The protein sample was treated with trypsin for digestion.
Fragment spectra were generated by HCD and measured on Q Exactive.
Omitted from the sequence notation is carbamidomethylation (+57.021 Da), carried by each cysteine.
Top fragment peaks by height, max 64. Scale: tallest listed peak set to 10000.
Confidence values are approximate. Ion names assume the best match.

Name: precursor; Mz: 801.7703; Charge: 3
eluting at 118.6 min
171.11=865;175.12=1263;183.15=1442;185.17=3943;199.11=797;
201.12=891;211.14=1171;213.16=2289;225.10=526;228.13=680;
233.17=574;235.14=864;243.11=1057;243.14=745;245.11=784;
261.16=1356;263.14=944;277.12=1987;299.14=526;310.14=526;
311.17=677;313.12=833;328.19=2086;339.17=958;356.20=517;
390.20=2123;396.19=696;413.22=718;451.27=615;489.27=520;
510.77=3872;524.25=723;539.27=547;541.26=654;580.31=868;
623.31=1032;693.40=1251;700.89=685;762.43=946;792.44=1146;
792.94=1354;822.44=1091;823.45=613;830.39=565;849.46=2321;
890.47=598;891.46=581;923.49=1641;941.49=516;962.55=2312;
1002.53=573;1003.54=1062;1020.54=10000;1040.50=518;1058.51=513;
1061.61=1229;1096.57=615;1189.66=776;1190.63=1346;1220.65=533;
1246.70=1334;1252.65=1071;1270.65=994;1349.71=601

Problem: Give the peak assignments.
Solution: 175.12 (y1+ +R), 451.27 (y3+ +YL), 580.31 (y4+ +E), 693.40 (y5+ +I), 822.44 (y6+ +E), 923.49 (y7+ +T), 1020.54 (y8+ +P), 510.77 (y8++), 1220.65 (y10+ +SI), 1349.71 (y11+ +E), 213.16 (b2+ +VL), 328.19 (b3+ +D), 941.49 (b8+), 1270.65 (b11+ +LES), 1002.53 (y8-H2O+), 1252.65 (b11-H2O+), 185.17 (a2+), 171.11 (int PT-CO), 183.15 (int IP-CO), 199.11 (int PT), 201.12 (int SI), 211.14 (int IP), 243.14 (int IE)

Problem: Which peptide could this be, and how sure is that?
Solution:
* VLDIEENKLESIPTEIEYLR (prob. 0.90)

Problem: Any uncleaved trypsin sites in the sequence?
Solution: Missed sites: 1, after K8.

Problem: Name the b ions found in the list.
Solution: b2, b3, b8 and b11.